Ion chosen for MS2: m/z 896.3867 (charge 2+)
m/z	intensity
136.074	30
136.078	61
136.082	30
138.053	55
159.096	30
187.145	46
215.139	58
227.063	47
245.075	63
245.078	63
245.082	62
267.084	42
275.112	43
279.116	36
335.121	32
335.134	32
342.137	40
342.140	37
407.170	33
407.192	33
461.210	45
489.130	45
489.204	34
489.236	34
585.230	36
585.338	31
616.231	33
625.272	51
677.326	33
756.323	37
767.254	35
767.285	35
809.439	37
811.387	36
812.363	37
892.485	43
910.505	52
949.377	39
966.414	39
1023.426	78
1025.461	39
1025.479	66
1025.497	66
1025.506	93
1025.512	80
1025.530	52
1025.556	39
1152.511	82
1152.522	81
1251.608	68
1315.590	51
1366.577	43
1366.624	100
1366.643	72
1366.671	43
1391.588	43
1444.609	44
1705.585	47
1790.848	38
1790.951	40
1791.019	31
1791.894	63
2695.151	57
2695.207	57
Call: TIWLAHSTDPEDYED
Conf.: probable
Could also be: n/a
Theoretical neutral mass: 1790.7635 Da | Mass error: -2.6 ppm | Bonds covered: 6 of 14 | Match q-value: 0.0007 | Protein match: Sortilin (SORT1, Q99523) | Location: 618-632
Peak labels:
mz,ion
767.285,y6
215.139,b2
585.338,b5
809.439,b7
1025.506,b9
1251.608,b11
1366.624,b12
245.078,y2-18
892.485,b8-18
187.145,a2
136.074,imm. Y

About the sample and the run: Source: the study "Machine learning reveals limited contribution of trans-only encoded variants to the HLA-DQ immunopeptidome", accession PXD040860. The analysed material came from Homo sapiens. Conditions of this sample: run type: fraction series; strain: IHW09084; material: HLA-homozygous B lymphoblastoid cells; medium: RPMI with 15% fetal bovine serum and sodium pyruvate; extract: HLA-DQ-bound peptides (SPVL3 antibody affinity eluate); fraction: RP-HPLC fraction 21. These are peptides measured without any protease digest. MS/MS acquired on TripleTOF 5600.